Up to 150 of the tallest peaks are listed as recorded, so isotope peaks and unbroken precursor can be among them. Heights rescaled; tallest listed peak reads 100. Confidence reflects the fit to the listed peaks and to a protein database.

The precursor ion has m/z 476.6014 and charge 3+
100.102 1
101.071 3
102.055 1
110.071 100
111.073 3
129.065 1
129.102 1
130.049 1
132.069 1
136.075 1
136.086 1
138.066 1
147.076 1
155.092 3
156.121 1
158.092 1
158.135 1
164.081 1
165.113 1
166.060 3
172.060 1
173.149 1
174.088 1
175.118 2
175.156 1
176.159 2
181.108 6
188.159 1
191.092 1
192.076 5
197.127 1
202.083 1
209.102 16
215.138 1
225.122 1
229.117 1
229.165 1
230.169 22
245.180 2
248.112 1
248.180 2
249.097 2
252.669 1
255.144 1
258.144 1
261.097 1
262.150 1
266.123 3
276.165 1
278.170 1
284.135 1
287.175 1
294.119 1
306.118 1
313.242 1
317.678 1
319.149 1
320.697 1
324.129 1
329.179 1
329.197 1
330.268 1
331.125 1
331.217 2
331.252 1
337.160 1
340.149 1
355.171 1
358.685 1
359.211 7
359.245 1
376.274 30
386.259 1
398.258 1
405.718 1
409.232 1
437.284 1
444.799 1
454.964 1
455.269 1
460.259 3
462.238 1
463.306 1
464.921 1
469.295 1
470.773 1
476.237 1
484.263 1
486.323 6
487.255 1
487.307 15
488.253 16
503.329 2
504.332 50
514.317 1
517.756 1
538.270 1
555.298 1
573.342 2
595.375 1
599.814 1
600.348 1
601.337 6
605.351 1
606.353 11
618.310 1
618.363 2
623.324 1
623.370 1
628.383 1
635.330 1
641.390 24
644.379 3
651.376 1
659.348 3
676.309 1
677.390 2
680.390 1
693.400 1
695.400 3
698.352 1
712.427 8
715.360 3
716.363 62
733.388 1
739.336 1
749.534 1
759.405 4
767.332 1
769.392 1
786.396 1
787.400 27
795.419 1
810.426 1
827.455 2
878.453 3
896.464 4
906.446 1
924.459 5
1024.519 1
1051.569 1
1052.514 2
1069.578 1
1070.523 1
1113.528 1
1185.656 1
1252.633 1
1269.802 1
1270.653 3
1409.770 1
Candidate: [TMT6plex]-EEIDAHQK[TMT6plex]
Confidence in the match: 99%
PTMs: a TMT 6/10/11-plex tag on the N-terminus and a TMT 6/10/11-plex tag on K8; Calculated mass: 1426.7822 Da; Matched intensity: 82%; Backbone bonds with an ion: 7 of 7; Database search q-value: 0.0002; Taxon: Nematostella vectensis; Stretches of unproven order: none
Fragment assignments:
| m/z | ion |
|---|---|
| 101.07 | imm(Q) |
| 102.06 | imm(E) |
| 110.07 | imm(H) |
| 111.07 | imm(H) isotope |
| 181.11 | internal AH-CO |
| 209.10 | internal AH |
| 229.12 | internal ID |
| 230.17 | intact tag |
| 252.67 | y2 2+ |
| 266.12 | internal HQ |
| 324.13 | internal DAH |
| 331.22 | a1 |
| 337.16 | internal AHQ |
| 359.21 | b1 |
| 359.25 | y1-NH3 |
| 376.27 | y1 |
| 405.72 | y5-NH3 2+ |
| 460.26 | a2 |
| 470.77 | y6 2+ |
| 486.32 | y2-H2O |
| 487.31 | y2-NH3 |
| 488.25 | b2 |
| 504.33 | y2 |
| 517.76 | b7-H2O 2+ |
| 573.34 | a3 |
| 601.34 | b3 |
| 641.39 | y3 |
| 695.40 | y4-NH3 |
| 698.35 | b4-H2O |
| 712.43 | y4 |
| 716.36 | b4 |
| 759.41 | a5 |
| 769.39 | b5-H2O |
| 787.40 | b5 |
| 810.43 | y5-NH3 |
| 827.46 | y5 |
| 896.46 | a6 |
| 906.45 | b6-H2O |
| 924.46 | b6 |
| 1024.52 | a7 |
| 1051.57 | y7-H2O |
| 1052.51 | b7 |
| 1069.58 | y7 |

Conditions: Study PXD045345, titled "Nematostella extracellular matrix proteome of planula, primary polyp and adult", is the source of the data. Taxonomy: Nematostella vectensis. The sample: material: decellularized mesoglea (extracellular matrix). Protease for the digest: trypsin. Mass spectrometer: Q Exactive.